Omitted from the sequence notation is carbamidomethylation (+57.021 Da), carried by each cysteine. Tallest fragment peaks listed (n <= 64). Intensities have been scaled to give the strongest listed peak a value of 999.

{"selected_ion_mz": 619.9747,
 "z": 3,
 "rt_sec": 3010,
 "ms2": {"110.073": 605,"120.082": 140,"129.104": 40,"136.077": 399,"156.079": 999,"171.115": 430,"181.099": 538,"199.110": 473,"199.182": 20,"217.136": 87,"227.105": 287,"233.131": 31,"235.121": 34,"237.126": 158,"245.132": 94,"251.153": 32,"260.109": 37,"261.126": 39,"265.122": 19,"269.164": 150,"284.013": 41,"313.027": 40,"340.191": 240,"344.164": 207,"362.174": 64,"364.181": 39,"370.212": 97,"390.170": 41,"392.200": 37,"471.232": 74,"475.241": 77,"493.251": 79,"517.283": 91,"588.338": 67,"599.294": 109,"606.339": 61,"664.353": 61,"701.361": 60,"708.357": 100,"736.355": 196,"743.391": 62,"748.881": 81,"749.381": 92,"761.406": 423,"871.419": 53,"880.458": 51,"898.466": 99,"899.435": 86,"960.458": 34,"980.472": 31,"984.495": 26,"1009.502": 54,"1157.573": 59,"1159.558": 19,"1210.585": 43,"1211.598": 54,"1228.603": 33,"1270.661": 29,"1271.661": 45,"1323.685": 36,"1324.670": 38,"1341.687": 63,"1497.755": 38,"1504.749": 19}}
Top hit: PTYPELMQHPFFTLH (confidence 99%)
PTMs: none
Elemental formula: C89H124N20O22S
Monoisotopic mass: 1856.8920 Da
Precursor error: +5.5 ppm
Backbone bonds with an ion: 11 of 14
From protein: Dual specificity mitogen-activated protein kinase kinase 6 (MAP2K6, P52564)
Residues: 303-317
Species: Homo sapiens
Residues whose order the peaks leave open: P1-T2, P4-E5, M7-Q8
Labelled peaks: H immonium at 110.073; F immonium at 120.082; Y immonium at 136.077; y1 at 156.079; a2 at 171.115; b2-H2O at 181.099; b2 at 199.110; PF-CO internal at 217.136; PE internal at 227.105; YP-CO internal at 233.131; HP internal at 235.121; TY-CO internal at 237.126; PF internal at 245.132; y2-H2O at 251.153; MQ internal at 260.109; YP internal at 261.126; TY internal at 265.122; y2 at 269.164; PEL internal at 340.191; b3-H2O at 344.164; b3 at 362.174; y3 at 370.212; YPE internal at 390.170; PFF internal at 392.200; PELM internal at 471.232; PFFT internal at 493.251; y4 at 517.283; PELMQ internal at 599.294; PFFTL internal at 606.339; y5 at 664.353; b6 at 701.361; b12-NH3(2+) at 736.355; y6-H2O at 743.391; y12(2+) at 748.881; y12(2+)+i at 749.381; y6 at 761.406; y7-H2O at 880.458; y7 at 898.466; b8 at 960.458; y8-NH3 at 1009.502; y9 at 1157.573; y10 at 1270.661; y10+i at 1271.661

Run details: The sample was taken from Homo sapiens. The fragments were produced by HCD.